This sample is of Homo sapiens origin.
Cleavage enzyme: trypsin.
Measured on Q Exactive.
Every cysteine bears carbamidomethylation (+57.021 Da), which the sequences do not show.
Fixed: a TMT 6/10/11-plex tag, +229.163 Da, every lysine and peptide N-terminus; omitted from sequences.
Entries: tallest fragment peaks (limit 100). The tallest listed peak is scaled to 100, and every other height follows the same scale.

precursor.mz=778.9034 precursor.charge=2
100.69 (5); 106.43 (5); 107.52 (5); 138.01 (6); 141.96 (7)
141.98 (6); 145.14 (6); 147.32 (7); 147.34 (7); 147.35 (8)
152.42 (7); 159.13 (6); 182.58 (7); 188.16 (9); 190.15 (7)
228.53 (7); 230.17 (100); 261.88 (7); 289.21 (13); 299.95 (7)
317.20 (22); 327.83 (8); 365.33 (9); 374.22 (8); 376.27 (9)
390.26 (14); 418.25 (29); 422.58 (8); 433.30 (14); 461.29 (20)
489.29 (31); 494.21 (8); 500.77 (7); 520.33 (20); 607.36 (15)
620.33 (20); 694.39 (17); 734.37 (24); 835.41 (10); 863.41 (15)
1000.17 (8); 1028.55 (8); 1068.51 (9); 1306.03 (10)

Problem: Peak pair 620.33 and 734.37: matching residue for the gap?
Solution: gap=114.04; residue=asparagine (N); residue mass=114.04

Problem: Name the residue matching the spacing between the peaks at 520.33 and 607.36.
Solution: Gap: 87.03 | Match: serine (S) | Residue mass: 87.03

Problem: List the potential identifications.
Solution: STAMNESSSGK
Estimated confidence: confident

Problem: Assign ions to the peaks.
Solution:
y1: 376.27
y2: 433.30
y3: 520.33
y4: 607.36
y5: 694.39
y8: 1068.51
b1: 317.20
b2: 418.25
b3: 489.29
b4: 620.33
b5: 734.37
b6: 863.41
a1: 289.21
a2: 390.26
a3: 461.29
a6: 835.41
tag ion: 230.17

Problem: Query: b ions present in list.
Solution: b1, b2, b3, b4, b5 and b6.